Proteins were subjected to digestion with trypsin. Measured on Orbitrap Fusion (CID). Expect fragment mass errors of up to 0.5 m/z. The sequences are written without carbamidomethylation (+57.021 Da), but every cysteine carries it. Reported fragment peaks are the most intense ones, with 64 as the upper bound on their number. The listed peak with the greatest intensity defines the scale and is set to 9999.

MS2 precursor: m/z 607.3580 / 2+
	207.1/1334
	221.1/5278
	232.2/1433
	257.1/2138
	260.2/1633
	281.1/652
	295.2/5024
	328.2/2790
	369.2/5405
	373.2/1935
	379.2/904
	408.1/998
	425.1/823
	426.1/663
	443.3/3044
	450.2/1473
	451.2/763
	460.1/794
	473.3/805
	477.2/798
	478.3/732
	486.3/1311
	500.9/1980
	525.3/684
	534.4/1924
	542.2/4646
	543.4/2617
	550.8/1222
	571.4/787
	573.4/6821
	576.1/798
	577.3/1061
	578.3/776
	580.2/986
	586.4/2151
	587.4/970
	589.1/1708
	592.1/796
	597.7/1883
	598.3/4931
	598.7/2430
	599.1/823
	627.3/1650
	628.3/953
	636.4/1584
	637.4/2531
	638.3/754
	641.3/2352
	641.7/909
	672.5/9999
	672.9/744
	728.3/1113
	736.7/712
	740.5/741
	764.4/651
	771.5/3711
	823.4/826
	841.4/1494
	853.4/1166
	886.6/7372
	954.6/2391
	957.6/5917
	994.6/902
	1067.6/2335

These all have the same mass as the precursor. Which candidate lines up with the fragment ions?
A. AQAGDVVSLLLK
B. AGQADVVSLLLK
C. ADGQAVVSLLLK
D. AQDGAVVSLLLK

AGQADVVSLLLK, candidate B.

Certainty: very strong, 99%
Fragment assignments:
  257.1 b3
  260.2 y2
  328.2 b4
  373.2 y3
  425.1 b5-H2O
  443.3 b5
  486.3 y4
  525.3 b6-NH3
  542.2 b6
  573.4 y5
  598.3 parent-H2O++
  641.3 b7
  672.5 y6
  728.3 b8
  771.5 y7
  823.4 b9-H2O
  841.4 b9
  886.6 y8
  954.6 b10
  957.6 y9
  1067.6 b11